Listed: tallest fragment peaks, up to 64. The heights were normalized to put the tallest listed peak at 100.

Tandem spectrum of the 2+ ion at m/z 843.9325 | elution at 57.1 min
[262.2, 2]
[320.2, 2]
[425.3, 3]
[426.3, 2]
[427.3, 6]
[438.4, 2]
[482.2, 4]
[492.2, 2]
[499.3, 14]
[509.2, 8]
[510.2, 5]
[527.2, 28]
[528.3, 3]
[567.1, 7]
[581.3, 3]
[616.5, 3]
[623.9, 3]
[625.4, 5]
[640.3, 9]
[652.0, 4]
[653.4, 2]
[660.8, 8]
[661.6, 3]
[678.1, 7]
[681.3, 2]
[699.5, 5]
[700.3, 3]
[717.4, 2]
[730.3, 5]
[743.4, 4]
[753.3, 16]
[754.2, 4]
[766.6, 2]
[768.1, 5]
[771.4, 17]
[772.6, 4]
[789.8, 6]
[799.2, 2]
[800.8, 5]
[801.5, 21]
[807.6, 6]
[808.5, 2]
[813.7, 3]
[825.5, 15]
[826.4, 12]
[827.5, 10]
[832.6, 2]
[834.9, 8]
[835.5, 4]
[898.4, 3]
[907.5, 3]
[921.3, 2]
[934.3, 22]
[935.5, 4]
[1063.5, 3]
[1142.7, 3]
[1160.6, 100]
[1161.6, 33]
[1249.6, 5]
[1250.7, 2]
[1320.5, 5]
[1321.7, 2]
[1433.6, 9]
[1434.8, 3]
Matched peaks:
y4: 438.4
y10: 934.3
y11: 1063.5
y12: 1160.6
y15^2: 743.4
b5: 527.2
b7: 753.3
b9: 921.3
b13: 1249.6
b14: 1320.5
b15: 1433.6
y5-17: 492.2
y12-18: 1142.7
y13-18^2: 640.3
a5: 499.3
b5-18 or y5: 509.2
prec-18^2: 834.9
b5 isotope: 528.3
b7 isotope: 754.2
y10 isotope: 935.5
y12 isotope: 1161.6
b13 isotope: 1250.7
b14 isotope: 1321.7
b15 isotope: 1434.8
Best candidate: SNMGHPEPASGLAALTK(+6) (prob. 0.99)
Calculated mass: 1685.8502 Da
Mass error: +0.1 ppm
Bond coverage: 8 of 16
Observed mass: 1685.850 Da
Residues the ladder does not order: S1-N2, M3-H5, P8-A9, S10-A13, T16-K17

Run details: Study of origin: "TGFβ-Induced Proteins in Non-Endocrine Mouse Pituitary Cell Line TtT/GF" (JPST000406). Source species: Mus musculus. Recorded for this sample: strain: TtT/GF; material: cultured cells; silac mix: vehicle (light) and SB431542 TGFβ receptor I inhibitor (heavy); fraction: fraction 14. enzyme=trypsin. Which instrument? LTQ Orbitrap. Fragment masses are of low resolution, good to about 0.5 m/z.